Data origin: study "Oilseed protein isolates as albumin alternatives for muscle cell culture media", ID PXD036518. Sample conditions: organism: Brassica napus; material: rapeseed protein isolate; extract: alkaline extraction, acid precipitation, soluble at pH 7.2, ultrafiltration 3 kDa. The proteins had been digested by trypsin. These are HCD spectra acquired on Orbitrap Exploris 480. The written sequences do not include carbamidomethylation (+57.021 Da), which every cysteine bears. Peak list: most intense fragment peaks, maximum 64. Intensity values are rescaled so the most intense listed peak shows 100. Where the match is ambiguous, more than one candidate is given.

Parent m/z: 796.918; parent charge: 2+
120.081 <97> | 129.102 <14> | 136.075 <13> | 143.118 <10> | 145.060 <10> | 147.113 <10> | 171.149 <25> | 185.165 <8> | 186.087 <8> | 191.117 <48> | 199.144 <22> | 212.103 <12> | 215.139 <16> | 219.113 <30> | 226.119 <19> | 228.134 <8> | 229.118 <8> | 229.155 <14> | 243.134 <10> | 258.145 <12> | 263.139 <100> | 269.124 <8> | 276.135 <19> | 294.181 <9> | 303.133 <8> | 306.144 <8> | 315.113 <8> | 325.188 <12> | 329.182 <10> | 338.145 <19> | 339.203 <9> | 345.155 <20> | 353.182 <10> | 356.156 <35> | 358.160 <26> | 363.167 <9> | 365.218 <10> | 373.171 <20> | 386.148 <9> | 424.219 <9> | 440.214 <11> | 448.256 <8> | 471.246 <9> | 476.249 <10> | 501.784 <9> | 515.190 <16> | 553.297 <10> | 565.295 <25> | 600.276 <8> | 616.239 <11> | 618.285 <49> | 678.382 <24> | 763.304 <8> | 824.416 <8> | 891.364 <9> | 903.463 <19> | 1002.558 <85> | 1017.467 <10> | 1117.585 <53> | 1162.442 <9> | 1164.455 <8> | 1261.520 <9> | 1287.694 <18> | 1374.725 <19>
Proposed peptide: AFSGIDPNIIAEAFK
Reliability: high
Not ruled out: none
Molecular formula: C74H113N17O22; Monoisotopic mass: 1591.8246 Da; Protein's organism: Brassica napus; Cleavage: one end was not made by the enzyme; Residues whose order the peaks leave open: A1-F2, P7-I9, A11-E12
Fragment matches: 120.081 [Imm-F]; 129.102 [y1-H2O]; 145.060 [internal SG]; 147.113 [y1]; 191.117 [a2]; 212.103 [internal PN]; 219.113 [b2]; 228.134 [internal NI]; 229.118 [internal ID]; 258.145 [internal SGI]; 294.181 [y2]; 306.144 [b3]; 325.188 [internal PNI]; 345.155 [b4-H2O]; 363.167 [b4]; 365.218 [y3]; 373.171 [internal SGID]; 440.214 [internal IDPN]; 448.256 [a5]; 476.249 [b5]; 501.784 [y9(2+)]; 565.295 [y5]; 678.382 [y6]; 1002.558 [y9]; 1117.585 [y10]; 1287.694 [y12]; 1374.725 [y13]